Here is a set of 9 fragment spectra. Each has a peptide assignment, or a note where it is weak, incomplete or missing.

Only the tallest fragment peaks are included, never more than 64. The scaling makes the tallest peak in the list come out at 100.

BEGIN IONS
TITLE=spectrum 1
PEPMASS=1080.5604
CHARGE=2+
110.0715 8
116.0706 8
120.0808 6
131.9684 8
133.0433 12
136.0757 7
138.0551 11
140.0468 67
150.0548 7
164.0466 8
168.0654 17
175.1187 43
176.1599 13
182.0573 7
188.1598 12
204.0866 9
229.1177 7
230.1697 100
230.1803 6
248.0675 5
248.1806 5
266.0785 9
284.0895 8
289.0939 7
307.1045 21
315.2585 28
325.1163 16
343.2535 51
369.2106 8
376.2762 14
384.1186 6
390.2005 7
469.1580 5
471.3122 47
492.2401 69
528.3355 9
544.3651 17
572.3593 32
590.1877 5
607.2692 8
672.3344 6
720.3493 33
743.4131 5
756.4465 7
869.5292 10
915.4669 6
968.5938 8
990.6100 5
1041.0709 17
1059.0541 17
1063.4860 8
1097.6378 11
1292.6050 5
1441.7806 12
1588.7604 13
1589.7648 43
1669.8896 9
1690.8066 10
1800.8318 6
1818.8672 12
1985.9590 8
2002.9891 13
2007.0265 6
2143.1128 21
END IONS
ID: (+229.16)-IQTPSIVEVEDLDSTER 90%
Formula: C89[13C]4H155N22[15N]O35 | Error: -4.5 ppm | Precursor neutral mass: 2159.106 Da | Residues whose order the peaks leave open: P4-S5, V9-D11, S14-E16
Marked peaks:
230.1697  tag ion
492.2401  y4
343.2535  b1
471.3122  b2
175.1187  y1
720.3493  y6
572.3593  b3
315.2585  a1
544.3651  a3
1588.7604  y14
1097.6378  b8
869.5292  b6
968.5938  b7
1063.4860  y9
607.2692  y5
756.4465  b5
1800.8318  y16-NH3

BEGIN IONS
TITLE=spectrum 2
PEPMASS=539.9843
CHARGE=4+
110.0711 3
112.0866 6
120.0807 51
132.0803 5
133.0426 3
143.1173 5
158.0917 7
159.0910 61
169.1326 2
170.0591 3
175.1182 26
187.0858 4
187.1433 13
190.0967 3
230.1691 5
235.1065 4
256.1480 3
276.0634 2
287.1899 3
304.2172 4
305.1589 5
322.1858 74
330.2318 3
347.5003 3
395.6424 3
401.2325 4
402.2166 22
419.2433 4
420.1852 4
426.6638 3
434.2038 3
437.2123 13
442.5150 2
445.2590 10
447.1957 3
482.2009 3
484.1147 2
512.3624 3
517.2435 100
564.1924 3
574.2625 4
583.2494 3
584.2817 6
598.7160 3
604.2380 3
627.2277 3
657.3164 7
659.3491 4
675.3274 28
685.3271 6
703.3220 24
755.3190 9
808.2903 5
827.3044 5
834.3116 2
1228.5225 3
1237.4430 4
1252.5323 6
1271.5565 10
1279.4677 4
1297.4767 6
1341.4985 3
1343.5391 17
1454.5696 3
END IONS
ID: (+229.16)-GDDWLTIC(+57.02)DETFDFR, carrying a calcium ion in place of two protons (+37.947 Da) at an undetermined site 90%
Precursor neutral mass: 2155.908 Da
Marked peaks:
517.2435  b3
322.1858  y2
159.0910  immonium W
120.0807  immonium F
675.3274  a4
175.1182  y1
703.3220  b4
402.2166  b2
437.2123  y3
158.0917  y1-NH3
685.3271  y5
112.0866  immonium R-NH3
584.2817  y4
305.1589  y2-NH3
230.1691  tag ion
420.1852  y3-NH3
133.0426  immonium C(cam)
564.1924  y8++
287.1899  b1
1341.4985  y10
426.6638  y6++
834.3116  y6-H2O
276.0634  int C(+57.02)D

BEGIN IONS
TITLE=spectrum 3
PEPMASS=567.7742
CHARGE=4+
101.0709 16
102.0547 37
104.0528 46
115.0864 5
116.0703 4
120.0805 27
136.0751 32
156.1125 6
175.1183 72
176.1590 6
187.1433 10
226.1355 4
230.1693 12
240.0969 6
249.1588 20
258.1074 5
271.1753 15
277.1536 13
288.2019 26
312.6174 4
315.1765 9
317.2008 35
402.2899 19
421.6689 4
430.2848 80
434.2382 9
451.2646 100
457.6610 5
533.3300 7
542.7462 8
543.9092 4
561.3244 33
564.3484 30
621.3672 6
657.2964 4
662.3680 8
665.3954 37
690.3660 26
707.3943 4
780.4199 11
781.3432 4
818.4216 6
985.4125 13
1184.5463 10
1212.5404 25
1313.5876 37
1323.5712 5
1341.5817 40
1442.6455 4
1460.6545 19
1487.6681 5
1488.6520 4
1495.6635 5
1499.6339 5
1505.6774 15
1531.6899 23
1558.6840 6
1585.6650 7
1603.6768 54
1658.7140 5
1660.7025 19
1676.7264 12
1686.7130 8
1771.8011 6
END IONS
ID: (+229.16)-SLMEQEVQEFDTIYLR, carrying a calcium ion in place of two protons (+37.947 Da) at an undetermined site 90%
Precursor neutral mass: 2267.068 Da
Marked peaks:
451.2646  y3
430.2848  b2
175.1183  y1
1603.6768  b11
104.0528  immonium M
1341.5817  b9
1313.5876  a9
665.3954  y5
102.0547  immonium E
317.2008  b1
561.3244  b3
136.0751  immonium Y
564.3484  y4
120.0805  immonium F
288.2019  y2
690.3660  b4
1212.5404  b8
249.1588  int IY-CO
402.2899  a2
1460.6545  a10
101.0709  immonium Q
271.1753  y2-NH3
985.4125  b6
277.1536  int IY
230.1693  tag ion
780.4199  y6
1184.5463  a8
434.2382  y3-NH3
662.3680  a4
1686.7130  b12-H2O
533.3300  a3
1585.6650  b11-H2O
818.4216  b5
240.0969  int EQ-H2O
1323.5712  b9-H2O
258.1074  int EQ
1488.6520  b10
781.3432  y12-NH3++
226.1355  y3++

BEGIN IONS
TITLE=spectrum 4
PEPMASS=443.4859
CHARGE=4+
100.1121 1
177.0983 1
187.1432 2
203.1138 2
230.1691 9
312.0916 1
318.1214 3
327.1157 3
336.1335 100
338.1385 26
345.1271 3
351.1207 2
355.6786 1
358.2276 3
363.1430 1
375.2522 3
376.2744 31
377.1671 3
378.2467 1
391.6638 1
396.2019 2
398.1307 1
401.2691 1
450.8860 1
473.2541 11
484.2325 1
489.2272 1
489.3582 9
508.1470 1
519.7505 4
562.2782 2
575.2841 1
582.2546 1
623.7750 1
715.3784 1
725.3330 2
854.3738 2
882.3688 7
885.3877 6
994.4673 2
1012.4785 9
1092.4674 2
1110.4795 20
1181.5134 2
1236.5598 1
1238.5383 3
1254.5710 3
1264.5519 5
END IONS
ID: (+229.16)-QDIEELDATLK(+229.16) and a calcium ion in place of two protons (+37.947 Da), position not fixed by the fragments 90%
Precursor neutral mass: 1769.914 Da
Marked peaks:
376.2744  y1
1110.4795  b7
473.2541  b2
489.3582  y2
230.1691  tag ion
882.3688  b5
1264.5519  b9-H2O
358.2276  b1
854.3738  a5
1092.4674  b7-H2O
1181.5134  b8

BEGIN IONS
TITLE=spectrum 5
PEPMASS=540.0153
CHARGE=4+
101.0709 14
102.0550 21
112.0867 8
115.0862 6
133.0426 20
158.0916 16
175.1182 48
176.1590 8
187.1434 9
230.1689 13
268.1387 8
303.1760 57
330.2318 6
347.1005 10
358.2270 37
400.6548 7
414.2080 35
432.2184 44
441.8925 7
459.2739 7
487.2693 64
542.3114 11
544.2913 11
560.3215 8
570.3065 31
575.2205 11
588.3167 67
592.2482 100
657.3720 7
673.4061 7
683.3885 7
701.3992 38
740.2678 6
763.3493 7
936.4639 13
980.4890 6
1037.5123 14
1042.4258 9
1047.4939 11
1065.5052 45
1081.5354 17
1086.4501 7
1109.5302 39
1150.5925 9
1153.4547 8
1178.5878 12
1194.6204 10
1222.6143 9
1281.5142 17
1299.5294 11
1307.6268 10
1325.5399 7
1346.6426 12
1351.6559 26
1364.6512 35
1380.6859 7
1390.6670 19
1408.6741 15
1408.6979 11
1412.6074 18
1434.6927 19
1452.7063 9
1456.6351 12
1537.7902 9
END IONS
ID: (+229.16)-QETLLQELETIC(+57.02)EGAR, carrying a calcium ion in place of two protons (+37.947 Da) at an undetermined site 90%
Precursor neutral mass: 2156.032 Da
Marked peaks:
592.2482  y5
588.3167  b3
487.2693  b2
303.1760  y3
175.1182  y1
432.2184  y4
1109.5302  b7
701.3992  b4
358.2270  b1
414.2080  y4-H2O
570.3065  b3-H2O
1351.6559  b9
102.0550  immonium E
133.0426  immonium C(cam)
1434.6927  b10-H2O
1081.5354  a7
158.0916  y1-NH3
101.0709  immonium Q
230.1689  tag ion
1456.6351  y12
575.2205  y5-NH3
1194.6204  a8
347.1005  int C(+57.02)EG
1222.6143  b8
1452.7063  b10
112.0867  immonium R-NH3
560.3215  a3
683.3885  b4-H2O
459.2739  a2
673.4061  a4
1325.5399  y11-H2O
330.2318  a1

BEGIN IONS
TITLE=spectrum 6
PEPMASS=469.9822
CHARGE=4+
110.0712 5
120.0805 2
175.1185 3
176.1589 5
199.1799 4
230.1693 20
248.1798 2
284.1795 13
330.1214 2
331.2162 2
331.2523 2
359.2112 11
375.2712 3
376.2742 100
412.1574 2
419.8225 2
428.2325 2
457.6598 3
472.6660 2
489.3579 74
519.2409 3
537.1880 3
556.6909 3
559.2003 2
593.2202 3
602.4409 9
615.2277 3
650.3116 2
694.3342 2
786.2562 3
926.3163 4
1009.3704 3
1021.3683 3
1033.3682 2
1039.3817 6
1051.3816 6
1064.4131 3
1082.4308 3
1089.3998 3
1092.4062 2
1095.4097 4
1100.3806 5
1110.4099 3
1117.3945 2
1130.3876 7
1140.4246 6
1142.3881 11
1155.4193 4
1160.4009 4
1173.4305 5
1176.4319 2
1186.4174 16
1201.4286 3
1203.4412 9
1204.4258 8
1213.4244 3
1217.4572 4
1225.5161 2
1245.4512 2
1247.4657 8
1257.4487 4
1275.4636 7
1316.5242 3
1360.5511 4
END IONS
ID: (+229.16)-EC(+57.02)TGDASESALLK(+229.16) plus a calcium ion in place of two protons (+37.947 Da), site not determined 90%
Precursor neutral mass: 1875.900 Da
Marked peaks:
376.2742  y1
489.3579  y2
230.1693  tag ion
1186.4174  b9-H2O
359.2112  b1
602.4409  y3
1247.4657  a10
1204.4258  b9
1275.4636  b10
1257.4487  b10-H2O
519.2409  b2
1089.3998  a8
1176.4319  a9
331.2162  a1
1117.3945  b8

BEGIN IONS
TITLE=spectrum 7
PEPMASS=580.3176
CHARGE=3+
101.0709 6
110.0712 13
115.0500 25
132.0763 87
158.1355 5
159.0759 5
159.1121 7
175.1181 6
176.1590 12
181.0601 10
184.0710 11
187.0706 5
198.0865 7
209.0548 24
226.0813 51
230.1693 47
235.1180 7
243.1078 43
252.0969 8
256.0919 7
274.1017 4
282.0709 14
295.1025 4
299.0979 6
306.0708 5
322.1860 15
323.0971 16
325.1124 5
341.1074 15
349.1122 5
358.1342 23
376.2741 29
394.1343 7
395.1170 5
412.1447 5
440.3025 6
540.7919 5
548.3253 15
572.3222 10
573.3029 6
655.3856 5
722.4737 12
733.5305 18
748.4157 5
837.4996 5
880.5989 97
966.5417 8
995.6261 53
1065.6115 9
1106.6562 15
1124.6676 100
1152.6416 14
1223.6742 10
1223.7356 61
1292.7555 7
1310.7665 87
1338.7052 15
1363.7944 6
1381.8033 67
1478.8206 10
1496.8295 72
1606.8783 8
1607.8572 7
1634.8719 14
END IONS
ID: NQDASVEDFK(+229.16)K(+229.16) 99%
Formula: C70[13C]8H125N17[15N]2O25 | Error: +0.4 ppm | Precursor neutral mass: 1737.931 Da | Residues whose order the peaks leave open: N1-Q2
Marked peaks:
1124.6676  y5
880.5989  y3
1310.7665  y7
1496.8295  y9
1381.8033  y8
1223.7356  y6
995.6261  y4
226.0813  b2-NH3
230.1693  tag ion
243.1078  b2
376.2741  y1
358.1342  b3
733.5305  y2
341.1074  b3-NH3
1106.6562  y5-H2O
1478.8206  y9-H2O
1606.8783  y10-H2O
1607.8572  y10-NH3
1292.7555  y7-H2O
256.0919  int DAS-H2O
1363.7944  y8-H2O
101.0709  immonium Q
412.1447  b4-NH3
159.0759  int AS
187.0706  int DA
274.1017  int DAS

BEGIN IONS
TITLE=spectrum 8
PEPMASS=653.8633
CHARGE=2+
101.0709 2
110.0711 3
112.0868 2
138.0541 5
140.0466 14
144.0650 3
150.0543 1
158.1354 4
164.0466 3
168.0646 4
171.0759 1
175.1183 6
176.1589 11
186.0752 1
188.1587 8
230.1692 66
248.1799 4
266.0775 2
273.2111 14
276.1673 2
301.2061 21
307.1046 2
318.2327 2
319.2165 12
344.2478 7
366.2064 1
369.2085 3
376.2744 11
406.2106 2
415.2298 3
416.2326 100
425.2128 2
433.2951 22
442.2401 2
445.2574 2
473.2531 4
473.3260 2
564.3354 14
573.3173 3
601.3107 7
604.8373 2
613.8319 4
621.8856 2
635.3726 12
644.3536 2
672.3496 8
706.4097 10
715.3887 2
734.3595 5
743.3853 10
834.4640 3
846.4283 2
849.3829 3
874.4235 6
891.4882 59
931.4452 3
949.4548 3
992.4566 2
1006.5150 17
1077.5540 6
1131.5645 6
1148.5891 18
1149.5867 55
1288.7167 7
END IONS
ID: (+229.16)-AN(+0.98)GQAAMGK(+229.16) 99%
Formula: C49[13C]8H97N13[15N]2O17S | Error: +0.3 ppm | Precursor neutral mass: 1305.712 Da | Residues whose order the peaks leave open: none
Marked peaks:
416.2326  b2
230.1692  tag ion
891.4882  y7
433.2951  y2
301.2061  b1
1006.5150  y8
564.3354  y3
273.2111  a1
635.3726  y4
376.2744  y1
743.3853  b6
706.4097  y5
672.3496  b5
601.3107  b4
874.4235  b7
473.2531  b3
931.4452  b8
573.3173  a4
834.4640  y6
101.0709  immonium Q
644.3536  a5
715.3887  a6
846.4283  a7
445.2574  a3

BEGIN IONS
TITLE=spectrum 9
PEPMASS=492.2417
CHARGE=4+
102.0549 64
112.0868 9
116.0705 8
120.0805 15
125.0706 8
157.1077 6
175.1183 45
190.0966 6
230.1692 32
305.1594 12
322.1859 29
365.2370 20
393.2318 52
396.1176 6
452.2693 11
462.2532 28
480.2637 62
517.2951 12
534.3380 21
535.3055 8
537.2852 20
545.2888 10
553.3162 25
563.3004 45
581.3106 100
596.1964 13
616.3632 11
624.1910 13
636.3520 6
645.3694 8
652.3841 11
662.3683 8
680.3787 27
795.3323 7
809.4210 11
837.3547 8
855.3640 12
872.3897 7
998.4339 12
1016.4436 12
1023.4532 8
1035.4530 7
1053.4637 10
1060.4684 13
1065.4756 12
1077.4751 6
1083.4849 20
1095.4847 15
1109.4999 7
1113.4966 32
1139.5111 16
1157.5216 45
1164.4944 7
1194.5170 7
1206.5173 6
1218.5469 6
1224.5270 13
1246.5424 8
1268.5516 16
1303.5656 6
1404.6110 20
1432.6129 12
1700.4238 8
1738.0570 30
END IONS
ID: none found
Precursor neutral mass: 1964.938 Da

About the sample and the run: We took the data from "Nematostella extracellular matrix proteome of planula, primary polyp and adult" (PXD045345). This sample is of Nematostella vectensis origin. The study defines the extracellular matrix proteome (matrisome) of the sea anemone Nematostella vectensis and how it changes across life stages. Decellularized mesoglea from planula larvae (3 dpf), primary polyps (10 dpf) and adults was analysed in biological triplicates by TMT9plex quantitative proteomics with high pH fractionation. The digesting enzyme was trypsin. Measured on Q Exactive.